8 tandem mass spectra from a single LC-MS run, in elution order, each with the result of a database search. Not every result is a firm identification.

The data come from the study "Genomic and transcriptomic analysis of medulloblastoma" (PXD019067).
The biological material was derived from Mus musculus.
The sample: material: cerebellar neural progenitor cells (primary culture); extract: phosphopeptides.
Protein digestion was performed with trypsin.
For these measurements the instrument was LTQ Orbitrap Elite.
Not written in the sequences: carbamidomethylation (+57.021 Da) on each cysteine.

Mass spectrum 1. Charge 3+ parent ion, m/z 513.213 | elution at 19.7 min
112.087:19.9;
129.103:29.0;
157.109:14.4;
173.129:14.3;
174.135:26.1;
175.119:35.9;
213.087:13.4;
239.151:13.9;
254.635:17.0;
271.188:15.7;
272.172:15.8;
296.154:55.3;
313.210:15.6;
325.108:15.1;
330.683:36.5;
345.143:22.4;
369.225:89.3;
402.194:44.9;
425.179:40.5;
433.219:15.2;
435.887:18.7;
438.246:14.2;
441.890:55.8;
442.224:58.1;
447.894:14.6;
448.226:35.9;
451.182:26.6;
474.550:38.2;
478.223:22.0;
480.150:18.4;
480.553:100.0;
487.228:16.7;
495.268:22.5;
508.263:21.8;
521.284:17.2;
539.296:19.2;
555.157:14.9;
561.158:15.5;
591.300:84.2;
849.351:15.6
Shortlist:
1) VRHDT[Phospho]PDTS[Phospho]PPR - 95%
Matched peaks:
mz,ion
112.087,R-NH3 immonium
157.109,y_1-H2O
175.119,y_1
213.087,int. PD
239.151,b_2-NH3
254.635,b_4++
272.172,y_2
296.154,b_5-H3PO4++
345.143,b_5++
369.225,y_3
402.194,b_7-H3PO4++
425.179,y_7++
438.246,y_4-H3PO4
451.182,b_7++
480.553,p-H3PO4+++
508.263,b_4
539.296,y_5-H3PO4
591.300,b_5-H3PO4
849.351,y_7

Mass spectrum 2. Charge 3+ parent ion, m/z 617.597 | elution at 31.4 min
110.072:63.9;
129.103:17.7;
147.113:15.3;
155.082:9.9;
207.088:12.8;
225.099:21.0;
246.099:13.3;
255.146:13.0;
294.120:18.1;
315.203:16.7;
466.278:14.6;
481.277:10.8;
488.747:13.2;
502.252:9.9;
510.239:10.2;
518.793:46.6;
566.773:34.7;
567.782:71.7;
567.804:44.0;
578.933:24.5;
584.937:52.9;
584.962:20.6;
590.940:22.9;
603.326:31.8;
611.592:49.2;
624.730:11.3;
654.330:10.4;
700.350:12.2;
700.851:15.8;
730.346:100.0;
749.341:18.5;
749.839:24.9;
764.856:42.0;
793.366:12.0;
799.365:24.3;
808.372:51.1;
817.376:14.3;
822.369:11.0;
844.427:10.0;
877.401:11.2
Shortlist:
1) HSS[Phospho]PTEERDEPAYPR - 90%
Matched peaks:
mz,ion
110.072,H immonium
207.088,b_2-H2O
225.099,b_2
255.146,y_2-NH3
294.120,b_3-H3PO4
502.252,y_8++
566.773,y_9++
584.937,p-H3PO4+++
603.326,y_5
611.592,p-H2O+++
624.730,b_10++
730.346,y_12++
764.856,y_13-H3PO4++
808.372,y_14-H3PO4++

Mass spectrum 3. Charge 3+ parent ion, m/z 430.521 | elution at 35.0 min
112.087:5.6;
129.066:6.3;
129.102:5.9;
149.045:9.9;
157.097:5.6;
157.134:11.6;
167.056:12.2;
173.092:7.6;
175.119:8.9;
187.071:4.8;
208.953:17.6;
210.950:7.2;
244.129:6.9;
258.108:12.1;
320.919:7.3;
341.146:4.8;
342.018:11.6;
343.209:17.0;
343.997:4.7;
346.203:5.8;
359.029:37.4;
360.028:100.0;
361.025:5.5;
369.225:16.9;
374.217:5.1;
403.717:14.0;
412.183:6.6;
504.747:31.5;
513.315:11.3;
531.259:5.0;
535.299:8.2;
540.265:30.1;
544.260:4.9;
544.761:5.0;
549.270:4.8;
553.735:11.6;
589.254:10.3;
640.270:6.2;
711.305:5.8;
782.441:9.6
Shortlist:
1) NNM[Oxidation]S[Phospho]PHGIPAR - 90%
Matched peaks:
mz,ion
112.087,R-NH3 immonium
175.119,y_1
343.209,y_3
374.217,y_7++
513.315,y_5

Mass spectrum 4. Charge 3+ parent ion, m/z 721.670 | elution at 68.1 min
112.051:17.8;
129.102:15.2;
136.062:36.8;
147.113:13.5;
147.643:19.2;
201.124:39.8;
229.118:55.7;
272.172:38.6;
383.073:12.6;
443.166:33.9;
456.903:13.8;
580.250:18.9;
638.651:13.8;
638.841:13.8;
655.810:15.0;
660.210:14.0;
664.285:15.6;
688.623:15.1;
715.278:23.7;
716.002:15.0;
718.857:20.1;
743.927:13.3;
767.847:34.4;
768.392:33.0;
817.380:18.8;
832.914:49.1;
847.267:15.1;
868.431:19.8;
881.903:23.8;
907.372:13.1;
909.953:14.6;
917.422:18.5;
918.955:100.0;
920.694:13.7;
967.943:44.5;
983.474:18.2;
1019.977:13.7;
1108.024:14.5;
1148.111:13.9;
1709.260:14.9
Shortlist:
1) VETAEVCSRPQELPQS[Phospho]PR - 99%
Matched peaks:
mz,ion
201.124,a_2
229.118,b_2
272.172,y_2
638.841,y_11-H3PO4++
664.285,y_5
716.002,p-NH3+++
718.857,y_12-H3PO4++
767.847,y_12++
768.392,y_13-H3PO4++
817.380,y_13++
832.914,y_14-H3PO4++
868.431,y_15-H3PO4++
881.903,y_14++
917.422,y_15++
918.955,y_16-H3PO4++
967.943,y_16++
983.474,y_17-H3PO4++

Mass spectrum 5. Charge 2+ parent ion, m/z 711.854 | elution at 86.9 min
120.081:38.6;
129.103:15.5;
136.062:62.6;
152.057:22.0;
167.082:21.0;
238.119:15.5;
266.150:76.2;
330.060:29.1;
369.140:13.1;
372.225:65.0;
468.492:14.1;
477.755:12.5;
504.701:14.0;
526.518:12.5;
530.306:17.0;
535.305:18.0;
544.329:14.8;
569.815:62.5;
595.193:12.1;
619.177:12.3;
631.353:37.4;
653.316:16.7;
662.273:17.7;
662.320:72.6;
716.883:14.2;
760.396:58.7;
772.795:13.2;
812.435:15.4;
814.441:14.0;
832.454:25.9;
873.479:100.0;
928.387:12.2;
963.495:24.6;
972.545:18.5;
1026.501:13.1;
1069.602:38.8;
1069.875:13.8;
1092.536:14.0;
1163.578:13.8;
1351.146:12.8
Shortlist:
1) VSS[Phospho]PVLETVQQR - 98%
Matched peaks:
mz,ion
530.306,y_4
535.305,y_9++
569.815,y_10-H3PO4++
631.353,y_5
653.316,y_11-H2O++
662.320,y_11++
760.396,y_6
873.479,y_7
972.545,y_8
1069.602,y_9

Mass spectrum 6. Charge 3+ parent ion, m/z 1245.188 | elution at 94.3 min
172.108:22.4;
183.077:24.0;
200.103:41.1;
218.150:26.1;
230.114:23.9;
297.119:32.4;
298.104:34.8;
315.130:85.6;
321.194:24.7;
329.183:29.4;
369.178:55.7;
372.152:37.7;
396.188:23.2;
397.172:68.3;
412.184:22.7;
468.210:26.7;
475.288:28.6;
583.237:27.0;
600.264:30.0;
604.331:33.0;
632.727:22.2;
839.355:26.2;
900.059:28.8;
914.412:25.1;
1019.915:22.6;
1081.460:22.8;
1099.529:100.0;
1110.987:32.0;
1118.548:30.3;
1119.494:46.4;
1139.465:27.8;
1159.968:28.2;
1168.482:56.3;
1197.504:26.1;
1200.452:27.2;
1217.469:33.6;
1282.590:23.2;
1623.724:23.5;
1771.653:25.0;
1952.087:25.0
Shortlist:
1) QADVADQQTTELPAENGETENQS[Phospho]PAS[Phospho]EEEKEAK - 80%
2) QADVADQQTTELPAENGET[Phospho]ENQSPAS[Phospho]EEEKEAK - 10%
Too few site-determining ions to place the modification firmly.
Matched peaks under the best match:
mz,ion
172.108,a_2
183.077,b_2-NH3
200.103,b_2
218.150,y_2
230.114,int. QT
297.119,b_3-H2O
298.104,b_3-NH3
315.130,b_3
329.183,y_3-H2O
372.152,int. DQQ
396.188,b_4-H2O
397.172,b_4-NH3
412.184,int. PAEN
468.210,b_5-NH3
475.288,y_4
583.237,b_6-NH3
600.264,b_6
604.331,y_5
839.355,b_8-NH3
1019.915,y_18-H3PO4++
1099.529,y_10-H3PO4
1168.482,y_21-H3PO4++
1197.504,y_10
1217.469,y_21++
1282.590,b_12-H2O

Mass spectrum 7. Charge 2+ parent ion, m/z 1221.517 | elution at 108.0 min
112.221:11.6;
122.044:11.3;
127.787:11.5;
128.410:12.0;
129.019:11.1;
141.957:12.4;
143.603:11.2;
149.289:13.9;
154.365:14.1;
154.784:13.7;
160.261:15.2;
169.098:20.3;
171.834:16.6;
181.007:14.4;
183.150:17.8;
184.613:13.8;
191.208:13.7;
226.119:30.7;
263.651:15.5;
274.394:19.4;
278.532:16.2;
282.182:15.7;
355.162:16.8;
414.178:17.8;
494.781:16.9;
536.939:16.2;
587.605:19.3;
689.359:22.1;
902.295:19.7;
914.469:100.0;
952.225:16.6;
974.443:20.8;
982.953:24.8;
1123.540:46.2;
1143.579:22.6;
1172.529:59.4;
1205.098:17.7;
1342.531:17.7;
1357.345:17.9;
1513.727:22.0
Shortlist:
1) LPAPQEDT[Phospho]AS[Phospho]EAGTPQGEVQTR - 40%
2) LPAPQEDTAS[Phospho]EAGT[Phospho]PQGEVQTR - 10%
3) LPAPQEDT[Phospho]ASEAGT[Phospho]PQGEVQTR - 5%
4) something else - 45%
Too few site-determining ions to place the modification firmly.
Matched peaks under the best match:
mz,ion
183.150,a_2
282.182,b_3
355.162,int. PQE
689.359,y_6
914.469,y_8
1143.579,y_11
1172.529,p-H3PO4++

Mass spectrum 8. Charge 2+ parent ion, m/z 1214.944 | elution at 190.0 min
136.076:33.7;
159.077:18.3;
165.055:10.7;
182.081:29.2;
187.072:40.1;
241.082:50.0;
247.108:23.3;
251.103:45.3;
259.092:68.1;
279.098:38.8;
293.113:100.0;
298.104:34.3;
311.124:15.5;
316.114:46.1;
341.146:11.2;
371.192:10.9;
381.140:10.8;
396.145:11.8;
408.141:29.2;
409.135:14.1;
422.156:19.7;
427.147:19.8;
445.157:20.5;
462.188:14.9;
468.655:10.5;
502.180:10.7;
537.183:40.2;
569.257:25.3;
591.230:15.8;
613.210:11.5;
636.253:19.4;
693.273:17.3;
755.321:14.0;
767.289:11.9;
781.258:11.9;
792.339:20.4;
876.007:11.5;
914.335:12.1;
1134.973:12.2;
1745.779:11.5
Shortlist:
1) DYEEVGVDS[Phospho]VEGEGEEEGEEY - 90%
Matched peaks:
mz,ion
136.076,Y immonium
159.077,int. EG-CO
182.081,y_1
187.072,int. EG
241.082,int. EE-H2O
251.103,a_2
259.092,int. EE
279.098,b_2
293.113,y_2-H2O
298.104,int. EGE-H2O
311.124,y_2
316.114,int. EGE
371.192,int. VGVD
408.141,b_3
422.156,y_3-H2O
445.157,int. EGEE
537.183,b_4
636.253,b_5
693.273,b_6
792.339,b_7